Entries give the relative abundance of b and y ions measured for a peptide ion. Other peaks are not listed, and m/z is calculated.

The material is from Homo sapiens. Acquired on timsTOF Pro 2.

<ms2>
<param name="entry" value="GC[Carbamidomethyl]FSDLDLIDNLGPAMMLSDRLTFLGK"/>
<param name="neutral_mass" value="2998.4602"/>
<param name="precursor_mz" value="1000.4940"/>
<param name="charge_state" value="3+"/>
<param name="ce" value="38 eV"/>
<ms2>
  <ion mz="317.218" intensity="0.25" ann="y3"/>
  <ion mz="365.128" intensity="0.37" ann="b3"/>
  <ion mz="417.763" intensity="0.75" ann="y7^2"/>
  <ion mz="452.160" intensity="0.24" ann="b4"/>
  <ion mz="567.187" intensity="0.89" ann="b5"/>
  <ion mz="680.271" intensity="0.65" ann="b6"/>
  <ion mz="795.298" intensity="0.39" ann="b7"/>
  <ion mz="818.931" intensity="1.00" ann="y15^2"/>
  <ion mz="875.473" intensity="0.22" ann="y16^2"/>
  <ion mz="908.382" intensity="0.44" ann="b8"/>
  <ion mz="932.495" intensity="0.11" ann="y17^2"/>
  <ion mz="990.008" intensity="0.65" ann="y18^2"/>
  <ion mz="1021.466" intensity="0.29" ann="b9"/>
  <ion mz="1046.550" intensity="0.49" ann="y19^2"/>
  <ion mz="1103.092" intensity="0.43" ann="y20^2"/>
  <ion mz="1160.606" intensity="0.47" ann="y21^2"/>
  <ion mz="1217.148" intensity="0.27" ann="y22^2"/>
  <ion mz="1274.661" intensity="0.74" ann="y23^2"/>
  <ion mz="1318.177" intensity="0.52" ann="y24^2"/>
  <ion mz="1342.132" intensity="0.34" ann="b24^2"/>
  <ion mz="1363.620" intensity="0.52" ann="b12"/>
  <ion mz="1391.711" intensity="0.12" ann="y25^2"/>
  <ion mz="1636.855" intensity="0.25" ann="y15"/>
</ms2>
</ms2>

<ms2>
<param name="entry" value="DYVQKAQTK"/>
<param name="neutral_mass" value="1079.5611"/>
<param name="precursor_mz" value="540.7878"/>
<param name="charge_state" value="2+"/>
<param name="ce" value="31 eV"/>
<ms2>
  <ion mz="248.160" intensity="0.46" ann="y2"/>
  <ion mz="279.098" intensity="0.38" ann="b2"/>
  <ion mz="376.219" intensity="0.28" ann="y3"/>
  <ion mz="378.166" intensity="0.50" ann="b3"/>
  <ion mz="447.256" intensity="0.61" ann="y4"/>
  <ion mz="506.225" intensity="0.40" ann="b4"/>
  <ion mz="575.351" intensity="1.00" ann="y5"/>
  <ion mz="703.410" intensity="0.79" ann="y6"/>
  <ion mz="705.357" intensity="0.47" ann="b6"/>
  <ion mz="802.478" intensity="0.30" ann="y7"/>
</ms2>
</ms2>

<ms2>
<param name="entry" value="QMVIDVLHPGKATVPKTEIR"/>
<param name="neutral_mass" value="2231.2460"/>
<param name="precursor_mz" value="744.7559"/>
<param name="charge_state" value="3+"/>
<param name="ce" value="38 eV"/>
<ms2>
  <ion mz="288.203" intensity="0.74" ann="y2"/>
  <ion mz="359.175" intensity="0.35" ann="b3"/>
  <ion mz="372.224" intensity="0.96" ann="y6^2"/>
  <ion mz="421.758" intensity="0.93" ann="y7^2"/>
  <ion mz="472.259" intensity="0.14" ann="b4"/>
  <ion mz="518.293" intensity="0.84" ann="y4"/>
  <ion mz="571.848" intensity="0.16" ann="y10^2"/>
  <ion mz="646.388" intensity="0.36" ann="y5"/>
  <ion mz="648.885" intensity="0.88" ann="y12^2"/>
  <ion mz="686.354" intensity="0.35" ann="b6"/>
  <ion mz="717.415" intensity="0.14" ann="y13^2"/>
  <ion mz="743.441" intensity="1.00" ann="y6"/>
  <ion mz="745.413" intensity="0.64" ann="b14^2"/>
  <ion mz="773.957" intensity="0.65" ann="y14^2"/>
  <ion mz="799.438" intensity="0.81" ann="b7"/>
  <ion mz="823.491" intensity="0.83" ann="y15^2"/>
  <ion mz="842.509" intensity="0.30" ann="y7"/>
  <ion mz="881.005" intensity="0.74" ann="y16^2"/>
  <ion mz="908.511" intensity="0.32" ann="b17^2"/>
  <ion mz="937.547" intensity="0.35" ann="y17^2"/>
  <ion mz="943.557" intensity="0.68" ann="y8"/>
  <ion mz="987.081" intensity="0.16" ann="y18^2"/>
  <ion mz="1014.594" intensity="0.32" ann="y9"/>
  <ion mz="1052.601" intensity="0.57" ann="y19^2"/>
  <ion mz="1142.689" intensity="0.72" ann="y10"/>
  <ion mz="1199.711" intensity="0.74" ann="y11"/>
  <ion mz="1296.763" intensity="0.52" ann="y12"/>
</ms2>
</ms2>

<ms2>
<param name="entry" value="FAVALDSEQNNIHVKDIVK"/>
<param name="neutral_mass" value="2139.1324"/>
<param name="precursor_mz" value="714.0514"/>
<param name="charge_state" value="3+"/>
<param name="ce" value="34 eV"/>
<ms2>
  <ion mz="318.181" intensity="0.83" ann="b3"/>
  <ion mz="389.218" intensity="0.49" ann="b4"/>
  <ion mz="502.302" intensity="0.53" ann="b5"/>
  <ion mz="602.387" intensity="0.53" ann="y5"/>
  <ion mz="701.456" intensity="0.54" ann="y6"/>
  <ion mz="718.896" intensity="0.28" ann="y12^2"/>
  <ion mz="762.412" intensity="0.32" ann="y13^2"/>
  <ion mz="819.926" intensity="0.58" ann="y14^2"/>
  <ion mz="876.468" intensity="0.14" ann="y15^2"/>
  <ion mz="911.987" intensity="1.00" ann="y16^2"/>
  <ion mz="961.521" intensity="0.66" ann="y17^2"/>
  <ion mz="1065.641" intensity="0.13" ann="y9"/>
  <ion mz="1179.684" intensity="0.42" ann="y10"/>
</ms2>
</ms2>

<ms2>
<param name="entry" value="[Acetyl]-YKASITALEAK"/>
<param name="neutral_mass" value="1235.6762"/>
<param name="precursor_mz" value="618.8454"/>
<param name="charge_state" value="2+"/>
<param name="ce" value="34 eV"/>
<ms2>
  <ion mz="460.277" intensity="0.34" ann="y4"/>
  <ion mz="492.245" intensity="0.47" ann="b4"/>
  <ion mz="531.314" intensity="0.30" ann="y5"/>
  <ion mz="605.329" intensity="0.73" ann="b5"/>
  <ion mz="632.361" intensity="0.77" ann="y6"/>
  <ion mz="745.445" intensity="0.76" ann="y7"/>
  <ion mz="832.477" intensity="0.66" ann="y8"/>
  <ion mz="903.515" intensity="0.80" ann="y9"/>
  <ion mz="1031.609" intensity="1.00" ann="y10"/>
</ms2>
</ms2>

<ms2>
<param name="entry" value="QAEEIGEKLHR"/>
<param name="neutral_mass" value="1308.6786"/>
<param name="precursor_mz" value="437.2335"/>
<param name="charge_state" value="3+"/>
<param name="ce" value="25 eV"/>
<ms2>
  <ion mz="277.182" intensity="0.32" ann="y4^2"/>
  <ion mz="312.178" intensity="0.37" ann="y2"/>
  <ion mz="329.146" intensity="0.38" ann="b3"/>
  <ion mz="341.703" intensity="0.19" ann="y5^2"/>
  <ion mz="370.214" intensity="0.68" ann="y6^2"/>
  <ion mz="425.262" intensity="1.00" ann="y3"/>
  <ion mz="426.756" intensity="0.23" ann="y7^2"/>
  <ion mz="443.219" intensity="0.27" ann="b8^2"/>
  <ion mz="491.277" intensity="0.34" ann="y8^2"/>
  <ion mz="553.357" intensity="1.00" ann="y4"/>
  <ion mz="555.799" intensity="0.49" ann="y9^2"/>
  <ion mz="568.291" intensity="0.06" ann="b10^2"/>
  <ion mz="591.317" intensity="0.23" ann="y10^2"/>
  <ion mz="682.399" intensity="0.25" ann="y5"/>
  <ion mz="739.421" intensity="0.36" ann="y6"/>
  <ion mz="852.505" intensity="0.12" ann="y7"/>
  <ion mz="981.548" intensity="0.18" ann="y8"/>
</ms2>
</ms2>